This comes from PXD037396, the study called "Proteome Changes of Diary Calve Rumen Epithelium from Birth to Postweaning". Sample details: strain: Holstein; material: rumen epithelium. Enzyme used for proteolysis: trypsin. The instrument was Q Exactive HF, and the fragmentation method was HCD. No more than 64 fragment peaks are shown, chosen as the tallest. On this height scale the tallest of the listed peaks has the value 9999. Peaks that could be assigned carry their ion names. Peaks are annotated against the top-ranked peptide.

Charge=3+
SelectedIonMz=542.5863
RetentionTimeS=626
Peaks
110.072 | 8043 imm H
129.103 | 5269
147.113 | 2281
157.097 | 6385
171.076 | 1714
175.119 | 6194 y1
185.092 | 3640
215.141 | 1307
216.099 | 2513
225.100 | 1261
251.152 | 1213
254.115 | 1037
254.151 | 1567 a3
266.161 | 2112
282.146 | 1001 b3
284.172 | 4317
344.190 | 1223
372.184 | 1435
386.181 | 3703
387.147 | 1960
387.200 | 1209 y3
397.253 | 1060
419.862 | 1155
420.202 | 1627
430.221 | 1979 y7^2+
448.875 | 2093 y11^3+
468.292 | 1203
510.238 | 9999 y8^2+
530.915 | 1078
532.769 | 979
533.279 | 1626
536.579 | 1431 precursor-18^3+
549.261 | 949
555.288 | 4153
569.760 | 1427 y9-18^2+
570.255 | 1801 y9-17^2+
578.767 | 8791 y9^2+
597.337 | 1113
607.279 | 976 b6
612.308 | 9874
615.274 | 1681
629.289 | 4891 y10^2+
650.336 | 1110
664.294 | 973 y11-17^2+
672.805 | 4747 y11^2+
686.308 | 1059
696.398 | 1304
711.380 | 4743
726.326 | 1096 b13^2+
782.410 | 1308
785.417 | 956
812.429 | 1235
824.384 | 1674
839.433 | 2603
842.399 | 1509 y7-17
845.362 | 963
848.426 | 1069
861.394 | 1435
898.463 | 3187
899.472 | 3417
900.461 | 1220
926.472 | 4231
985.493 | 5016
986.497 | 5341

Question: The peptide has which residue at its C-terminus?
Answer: Arginine, i.e. R.

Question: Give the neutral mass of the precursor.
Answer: 1624.737 Da, i.e. (m/z − 1.00728) × 3.

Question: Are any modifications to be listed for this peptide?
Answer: Yes, as follows: cyclisation to pyroglutamate on the N-terminus and carbamidomethylation on C7.

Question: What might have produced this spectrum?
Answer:
#1 [-17.0265]-QGLSTHC[+57.0215]SQTRPDR | 99%